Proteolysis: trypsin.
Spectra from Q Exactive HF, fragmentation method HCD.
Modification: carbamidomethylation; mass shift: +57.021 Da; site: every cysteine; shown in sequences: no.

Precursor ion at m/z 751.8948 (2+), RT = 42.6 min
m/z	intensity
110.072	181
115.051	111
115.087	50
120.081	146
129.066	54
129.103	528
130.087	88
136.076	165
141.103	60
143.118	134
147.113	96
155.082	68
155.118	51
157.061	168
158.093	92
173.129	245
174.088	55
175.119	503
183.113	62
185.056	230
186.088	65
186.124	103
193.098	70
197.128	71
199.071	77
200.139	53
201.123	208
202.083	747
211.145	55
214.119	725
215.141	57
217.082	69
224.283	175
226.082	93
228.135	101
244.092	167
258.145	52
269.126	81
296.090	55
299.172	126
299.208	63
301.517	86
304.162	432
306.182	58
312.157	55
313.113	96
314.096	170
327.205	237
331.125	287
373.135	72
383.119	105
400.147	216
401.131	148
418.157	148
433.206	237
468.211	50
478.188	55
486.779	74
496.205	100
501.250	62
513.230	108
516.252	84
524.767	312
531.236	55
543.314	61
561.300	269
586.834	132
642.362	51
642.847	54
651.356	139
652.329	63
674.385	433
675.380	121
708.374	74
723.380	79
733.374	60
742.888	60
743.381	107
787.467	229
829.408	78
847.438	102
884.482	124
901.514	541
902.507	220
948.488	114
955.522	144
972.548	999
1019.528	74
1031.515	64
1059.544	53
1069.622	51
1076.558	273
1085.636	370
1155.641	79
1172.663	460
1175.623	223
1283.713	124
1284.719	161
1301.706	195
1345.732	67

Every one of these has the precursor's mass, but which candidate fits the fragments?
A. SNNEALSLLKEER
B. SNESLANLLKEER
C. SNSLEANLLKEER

SNESLANLLKEER, choice B.

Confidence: near certain, 99%
Peaks accounted for: 175.119 -> y1, 304.162 -> y2, 433.206 -> y3, 561.300 -> y4, 674.385 -> y5, 787.467 -> y6, 901.514 -> y7, 972.548 -> y8, 486.779 -> y8++, 1085.636 -> y9, 543.314 -> y9++, 1172.663 -> y10, 586.834 -> y10++, 1301.706 -> y11, 651.356 -> y11++, 708.374 -> y12++, 202.083 -> b2, 331.125 -> b3, 418.157 -> b4, 531.236 -> b5, 829.408 -> b8, 158.093 -> y1-NH3, 884.482 -> y7-NH3, 955.522 -> y8-NH3, 1155.641 -> y10-NH3, 1283.713 -> y11-H2O, 642.847 -> y11-NH3++, 185.056 -> b2-NH3, 313.113 -> b3-H2O, 314.096 -> b3-NH3, 400.147 -> b4-H2O, 401.131 -> b4-NH3, 513.230 -> b5-H2O, 174.088 -> a2, 742.888 -> parent-H2O++, 743.381 -> parent-NH3++, 173.129 -> SL-CO internal, 183.113 -> SL-H2O internal, 186.088 -> AN internal, 199.071 -> ES-H2O internal, 200.139 -> NL-CO internal, 201.123 -> SL internal, 217.082 -> ES internal, 226.082 -> NE-H2O internal, 228.135 -> NL internal, 244.092 -> NE internal, 258.145 -> KE internal, 299.172 -> LAN internal, 1284.719 -> y11-H2O M+1